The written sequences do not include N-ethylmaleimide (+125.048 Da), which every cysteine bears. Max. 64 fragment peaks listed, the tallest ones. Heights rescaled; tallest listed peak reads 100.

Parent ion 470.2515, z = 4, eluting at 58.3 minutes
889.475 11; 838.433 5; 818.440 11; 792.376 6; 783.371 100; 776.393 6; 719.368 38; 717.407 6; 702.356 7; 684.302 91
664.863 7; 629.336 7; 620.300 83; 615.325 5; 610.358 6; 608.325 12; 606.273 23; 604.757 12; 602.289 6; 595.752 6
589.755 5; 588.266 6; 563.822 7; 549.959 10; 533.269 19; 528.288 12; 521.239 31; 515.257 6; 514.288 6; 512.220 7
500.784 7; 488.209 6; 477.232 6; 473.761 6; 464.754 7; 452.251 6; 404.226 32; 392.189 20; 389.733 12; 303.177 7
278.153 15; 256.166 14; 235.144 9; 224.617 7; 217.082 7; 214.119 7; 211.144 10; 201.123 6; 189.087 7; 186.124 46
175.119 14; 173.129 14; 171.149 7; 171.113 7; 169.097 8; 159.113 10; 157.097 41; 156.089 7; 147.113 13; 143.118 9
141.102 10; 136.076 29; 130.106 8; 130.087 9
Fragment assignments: y1+ +R (175.12), y2+ +Q (303.18), y3+ +T (404.23), y4+ +E (533.27), y5+ +S (620.30), y6+ +V (719.37), y7+ +V (818.44), y8+ +A (889.48), y12++ (664.86), b2+ +NV (214.12), y4-H2O+ (515.26), y5-H2O+ (602.29), a2+ (186.12), internal PDKVAV (610.36)
Peptide matches:
1) NVQAHPDKVAVVSETQR [99%]
PTMs: none
Elemental formula: C79H132N26O27
Error: +0.7 ppm
Matched intensity: 30%
Cleavages seen: 10 of 16
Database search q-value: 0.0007
From protein: long-chain-fatty-acid--CoA ligase (Fatp1, E1JHE4)
Protein positions: 185-201
Residues the ladder does not order: N1-V2, Q3-H5, P6-V9

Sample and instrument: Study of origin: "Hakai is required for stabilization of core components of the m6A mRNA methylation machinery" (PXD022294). Species sampled: Drosophila melanogaster. Recorded for this sample: strain: S2R+; material: cells; genotype: control knockdown (lacZ dsRNA). enzyme=trypsin. MS/MS on Q Exactive Plus, fragmentation by HCD.